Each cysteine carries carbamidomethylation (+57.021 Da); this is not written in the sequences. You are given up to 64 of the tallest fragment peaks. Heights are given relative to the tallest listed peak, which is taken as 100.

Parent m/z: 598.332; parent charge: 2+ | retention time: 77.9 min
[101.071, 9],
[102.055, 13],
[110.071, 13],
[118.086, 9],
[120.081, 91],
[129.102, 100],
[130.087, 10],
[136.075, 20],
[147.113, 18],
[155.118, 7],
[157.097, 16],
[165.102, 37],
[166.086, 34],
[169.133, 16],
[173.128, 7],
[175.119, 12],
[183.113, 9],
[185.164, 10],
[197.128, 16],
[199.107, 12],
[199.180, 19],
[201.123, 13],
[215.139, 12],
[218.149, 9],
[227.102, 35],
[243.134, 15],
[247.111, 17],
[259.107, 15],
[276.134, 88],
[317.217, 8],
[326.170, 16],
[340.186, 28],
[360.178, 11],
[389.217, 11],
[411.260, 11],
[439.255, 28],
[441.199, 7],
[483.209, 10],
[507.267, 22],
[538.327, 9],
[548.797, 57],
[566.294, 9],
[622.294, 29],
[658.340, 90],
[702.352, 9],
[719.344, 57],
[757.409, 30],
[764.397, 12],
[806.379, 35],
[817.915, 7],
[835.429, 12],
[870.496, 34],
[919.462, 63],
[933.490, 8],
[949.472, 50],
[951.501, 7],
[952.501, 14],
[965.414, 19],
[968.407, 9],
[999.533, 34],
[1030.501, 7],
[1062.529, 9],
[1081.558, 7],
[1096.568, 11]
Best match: VPELVPEDVAK [confident]
Bond coverage: 8 of 10; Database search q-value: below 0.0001; Neutral mass: 1194.649 Da; Stretches of unproven order: P6-D8
Matched peaks: imm. E at 102.06, y1-H2O at 129.10, y1-NH3 at 130.09, y1 at 147.11, a2 at 169.13, b2 at 197.13, y2-NH3 at 201.12, y2 at 218.15, y3 at 317.22, b3 at 326.17, internal PEL at 340.19, a4 at 411.26, b4 at 439.26, internal VPED at 441.20, b5 at 538.33, y10++ at 548.80, y6 at 658.34, y7 at 757.41, y8 at 870.50, y9 at 999.53
Looks chimeric with: FQISPDGQFR, 2+, precursor 597.80. Ions: y1 at 175.12, b2 at 276.13, b3 at 389.22, y4 at 507.27, y5 at 622.29, y6 at 719.34, y7 at 806.38, y8 at 919.46

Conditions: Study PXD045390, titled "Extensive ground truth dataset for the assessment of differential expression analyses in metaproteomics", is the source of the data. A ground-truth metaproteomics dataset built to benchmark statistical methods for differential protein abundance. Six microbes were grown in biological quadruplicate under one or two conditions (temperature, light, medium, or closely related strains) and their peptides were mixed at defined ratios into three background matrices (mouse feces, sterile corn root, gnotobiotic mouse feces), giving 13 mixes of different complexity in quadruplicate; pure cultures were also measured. The digest was prepared with trypsin. For these measurements the instrument was Orbitrap Exploris 480 and fragmentation was done by HCD.